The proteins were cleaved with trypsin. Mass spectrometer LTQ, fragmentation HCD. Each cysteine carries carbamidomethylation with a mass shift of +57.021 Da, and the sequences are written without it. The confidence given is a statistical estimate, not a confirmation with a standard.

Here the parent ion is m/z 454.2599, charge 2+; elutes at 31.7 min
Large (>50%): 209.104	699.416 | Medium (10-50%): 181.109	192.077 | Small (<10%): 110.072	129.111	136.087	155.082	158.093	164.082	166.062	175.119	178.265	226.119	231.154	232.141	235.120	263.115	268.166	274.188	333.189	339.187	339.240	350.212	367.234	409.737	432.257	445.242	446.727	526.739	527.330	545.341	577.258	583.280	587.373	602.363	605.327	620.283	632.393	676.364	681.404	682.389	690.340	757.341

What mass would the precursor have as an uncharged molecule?
906.505 Da, which is the difference m/z − 1.00728 multiplied by 2.

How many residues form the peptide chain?
It contains 9 residues.

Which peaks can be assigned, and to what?
175.119: y1+ +R, 333.189: y3+ +SA, 432.257: y4+ +V, 545.341: y5+ +I, 602.363: y6+ +G, 699.416: y7+ +P, 350.212: y7++, 209.104: b2+ +AH, 158.093: y1-NH3+, 527.330: y5-H2O+, 681.404: y7-H2O+, 682.389: y7-NH3+, 409.737: y8-H2O++, 181.109: a2+, 155.082: int(PG), 235.120: int(HP), 268.166: int(PGI), 367.234: int(PGIV), 110.072: imm. H

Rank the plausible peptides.
AHPGIVSAR, near certain, 99%

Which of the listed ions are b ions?
b2.

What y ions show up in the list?
y1, y3, y4, y5, y6 and y7.